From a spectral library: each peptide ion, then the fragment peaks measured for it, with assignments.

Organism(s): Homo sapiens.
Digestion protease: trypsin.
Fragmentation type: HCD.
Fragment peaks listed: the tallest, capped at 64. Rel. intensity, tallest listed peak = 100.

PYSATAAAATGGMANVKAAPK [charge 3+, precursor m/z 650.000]
120.082,"12";
129.103,"20" y_1-18;
130.087,"8" y_1-17;
136.076,"21" immonium Y;
147.114,"14" y_1;
173.093,"8" int(AT);
180.102,"11";
226.156,"10" y_2-18;
233.130,"100" a_2;
244.167,"50" y_2;
261.125,"46" b_2;
277.119,"10";
313.150,"11";
315.167,"9" int(ATAA);
315.204,"12" y_3;
330.146,"11" b_3-18;
331.662,"12";
348.157,"23" b_3;
367.181,"16";
384.190,"18";
386.244,"12" y_4;
401.182,"15" b_4-18;
402.199,"8";
402.699,"9";
419.194,"8" b_4;
455.228,"16";
472.730,"10";
473.238,"12";
502.234,"15" b_5-18;
510.244,"8";
514.338,"19" y_5;
522.291,"15" y_11^2;
526.265,"8";
572.816,"22" y_12^2;
591.283,"13" b_6;
608.330,"11" y_13^2;
628.274,"11";
634.946,"10";
641.821,"9";
643.852,"14" y_14^2;
644.341,"19";
662.317,"29" b_7;
679.366,"16" y_15^2;
715.361,"11";
727.450,"20" y_7;
733.355,"19" b_8;
765.409,"14" y_17^2;
798.486,"30" y_8;
800.390,"13";
800.928,"8" y_18^2;
801.420,"9";
804.388,"8" b_9;
835.444,"12" y_19-18^2;
844.446,"30" y_19^2;
901.468,"17";
902.458,"11";
925.988,"12" y_20^2;
929.526,"12" y_9;
972.501,"10";
986.548,"18" y_10;
1043.567,"59" y_11;
1144.621,"43" y_12;
1215.661,"28" y_13;
1286.693,"17" y_14
How sure: 0.90

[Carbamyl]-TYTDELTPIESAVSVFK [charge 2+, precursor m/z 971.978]
120.080,"6" immonium F;
129.102,"7" y_1-18;
136.075,"21" immonium Y;
147.112,"8" y_1;
183.148,"18" int(PI-28);
187.086,"15";
211.143,"14" int(PI);
217.082,"6" int(TD);
230.092,"23";
237.123,"8" int(YT-28);
245.075,"7" int(DE);
265.117,"7" int(YT);
290.112,"21" b_2-18;
294.180,"12" y_2;
308.123,"7" b_2;
340.185,"26" int(PIE);
343.174,"6";
346.122,"17" int(TDE);
362.134,"6" int(YTD-18);
380.143,"9" int(YTD);
391.158,"9" b_3-18;
409.166,"15" b_3;
411.222,"15";
459.205,"7" int(TDEL);
463.181,"5";
480.287,"17" y_4;
481.189,"8";
498.254,"7" int(PIESA);
506.183,"13" b_4-18;
508.233,"7";
509.184,"11" int(YTDE);
524.195,"13" b_4;
525.266,"12";
579.349,"7" y_5;
597.321,"9" int(PIESAV);
610.232,"6";
635.227,"7" b_5-18;
648.328,"5";
650.382,"6" y_6;
653.238,"22" b_5;
666.342,"6";
684.354,"5";
723.314,"4";
737.416,"9" y_7;
750.411,"13";
765.411,"6";
800.418,"11";
849.472,"5";
866.454,"10" y_8;
867.353,"6";
953.562,"6";
979.536,"6" y_9;
1075.574,"36";
1076.590,"100" y_10;
1133.613,"5";
1177.641,"39" y_11;
1189.616,"12";
1260.659,"11";
1290.724,"13" y_12;
1389.695,"5";
1390.704,"6";
1419.771,"5" y_13;
1534.789,"6" y_14;
1599.835,"10"
How sure: 0.99

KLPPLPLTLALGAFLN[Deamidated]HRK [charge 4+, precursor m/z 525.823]
56.050,"2";
70.065,"67" immonium P;
72.081,"31";
74.060,"3" y_1^2;
80.191,"2";
84.044,"7";
84.081,"14" immonium K-17;
86.096,"100" immonium L/I;
88.039,"2";
94.617,"3";
101.071,"6";
102.054,"7";
104.052,"3";
110.071,"3" immonium H;
120.080,"29" immonium F;
129.101,"21" y_1-18;
136.074,"9";
137.115,"13";
147.112,"2" y_1;
157.132,"3" int(LA-28);
173.127,"7";
183.148,"15" int(LP-28);
185.126,"6" int(LA);
187.142,"9" int(LT-28);
195.112,"2" int(PP);
197.127,"3" int(LT-18);
199.179,"15";
201.122,"3";
211.142,"9" int(LP);
215.137,"3" int(LT);
251.099,"3";
286.173,"3" int(TLA);
308.194,"7" int(LPP);
312.186,"3";
323.715,"7" b_6^2;
339.237,"3" b_3;
391.267,"6";
436.289,"6" b_4;
440.270,"14" y_3;
442.263,"3";
463.251,"3";
472.257,"11" y_8^2;
472.752,"3";
476.314,"2";
509.299,"2";
512.297,"2";
517.968,"2" y_14^3;
519.790,"3";
528.800,"8" y_9^2;
532.346,"3" b_5-17;
549.372,"28" b_5;
555.301,"9" y_4;
564.315,"16" y_10^2;
614.691,"3";
620.856,"7" y_11^2;
662.372,"3" y_12-18^2;
662.869,"3" y_12-17^2;
668.377,"4" y_5;
671.377,"12" y_12^2;
677.863,"3";
722.137,"6";
727.923,"3" y_13^2;
776.450,"3" y_14^2;
860.543,"3" b_8
How sure: 0.99

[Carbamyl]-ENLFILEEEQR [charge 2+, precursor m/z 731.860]
100.771,"7";
102.055,"12" immonium E;
110.071,"10";
112.973,"7";
120.081,"32" immonium F;
127.087,"9";
129.102,"17";
130.085,"7";
136.075,"15";
136.436,"6";
145.061,"14" a_1;
152.120,"6";
166.708,"11";
173.056,"58" b_1;
175.119,"22" y_1;
197.874,"7";
200.139,"20" int(NL-28);
201.123,"12";
226.082,"8";
228.133,"7" int(NL);
233.165,"7" int(LF-28);
239.229,"6";
242.186,"9";
244.093,"15";
261.160,"8" int(LF);
287.099,"96" b_2;
294.182,"8";
303.178,"17" y_2;
363.385,"6";
372.189,"25" a_3;
375.206,"8" int(NLF);
386.203,"6";
400.182,"59" b_3;
432.219,"9" y_3;
474.523,"6";
502.776,"6";
506.260,"16";
509.200,"6";
522.556,"6";
547.253,"16" b_4;
561.263,"19" y_4;
583.610,"7";
647.644,"8";
662.323,"7";
666.356,"6";
690.307,"32" y_5;
728.568,"6";
766.294,"7";
772.586,"7";
803.391,"94" y_6;
916.474,"81" y_7;
1017.484,"7";
1031.030,"6";
1063.541,"100" y_8;
1071.541,"7";
1080.521,"22";
1081.538,"11";
1091.697,"7";
1133.052,"12";
1176.612,"12";
1389.958,"7";
1430.843,"8";
1461.256,"7";
1473.529,"8"
How sure: 0.99

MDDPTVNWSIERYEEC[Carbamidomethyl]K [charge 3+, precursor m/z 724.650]
102.055,"8" immonium E;
104.053,"53" immonium M;
120.081,"38";
129.102,"22" y_1-18;
130.086,"9" y_1-17;
136.076,"40" immonium Y;
143.118,"6";
147.113,"30" y_1;
155.081,"9";
157.097,"8";
159.092,"6" immonium W;
174.058,"6";
185.093,"6" int(DP-28);
201.069,"16";
201.123,"10" int(TV);
213.087,"8" int(DP);
215.139,"7";
219.079,"17" a_2;
228.135,"7";
247.075,"34" b_2;
284.123,"6";
296.123,"6";
307.142,"20" y_2;
362.100,"21" b_3;
536.254,"7";
566.261,"7";
598.944,"8";
604.285,"27" y_14^3;
604.951,"28";
607.777,"6";
611.575,"7";
616.287,"38";
616.949,"6";
633.296,"7";
647.334,"10";
652.318,"21";
684.089,"6";
697.334,"9";
700.322,"8" y_10^2;
708.114,"20";
708.361,"19";
717.358,"9";
757.338,"34" y_11^2;
782.367,"7";
796.403,"7";
806.867,"18" y_12^2;
807.374,"22" y_12^2 M+1;
857.394,"19" y_13^2;
857.896,"34" y_13^2 M+1;
858.722,"7";
862.382,"7";
875.405,"23";
897.414,"15" y_14-17^2;
905.925,"100" y_14^2;
907.414,"7";
923.913,"19";
963.430,"26" y_15^2;
963.939,"38" y_15^2 M+1;
1020.957,"37" y_16^2;
1072.482,"7";
1090.540,"6";
1213.525,"16";
1215.522,"7";
1930.055,"6"
How sure: 0.99